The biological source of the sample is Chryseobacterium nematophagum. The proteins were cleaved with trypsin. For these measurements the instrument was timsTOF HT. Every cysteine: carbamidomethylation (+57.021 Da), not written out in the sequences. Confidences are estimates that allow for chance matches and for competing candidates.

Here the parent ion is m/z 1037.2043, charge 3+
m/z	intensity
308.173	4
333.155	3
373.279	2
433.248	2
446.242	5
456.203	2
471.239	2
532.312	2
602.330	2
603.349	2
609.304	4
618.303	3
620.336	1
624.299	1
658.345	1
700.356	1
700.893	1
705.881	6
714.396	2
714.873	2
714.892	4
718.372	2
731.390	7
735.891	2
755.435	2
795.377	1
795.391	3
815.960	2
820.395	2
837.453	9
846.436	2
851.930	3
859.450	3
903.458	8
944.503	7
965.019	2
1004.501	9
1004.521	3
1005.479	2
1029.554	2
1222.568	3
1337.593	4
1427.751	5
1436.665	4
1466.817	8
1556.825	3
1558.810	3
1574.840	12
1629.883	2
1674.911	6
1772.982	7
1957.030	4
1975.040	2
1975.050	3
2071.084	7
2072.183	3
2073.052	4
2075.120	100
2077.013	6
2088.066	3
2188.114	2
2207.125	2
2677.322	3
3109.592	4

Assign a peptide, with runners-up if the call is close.
AVHYFIKPQETLFVVDSMTGQDAVNTAK (99%)

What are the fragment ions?
y4	433.248
y5	532.312
y6	603.349
y7	718.372
y8	846.436
y9	903.458
y10	1004.501
y12	1222.568
y13	1337.593
y14	1436.665
b3	308.173
b4	471.239
b5	618.303
b6	731.390
b12	1427.751
b12++	714.396
b13	1574.840
b14++	837.453
b15	1772.982
b16++	944.503
b17	1975.040
b19	2207.125
b24	2677.322
y7-H2O	700.356
b12-NH3++	705.881
b13-H2O	1556.825
b17-H2O	1957.030
b18-H2O	2088.066
precursor	3109.592
b12++ isotope	714.892
Likely interfering peptide: NFAIYPNPSKDEVNILLK [z=2] - b3 333.155, y3 373.279, b4 446.242, b5 609.304, b7 820.395, y13 1466.817, y14 1629.883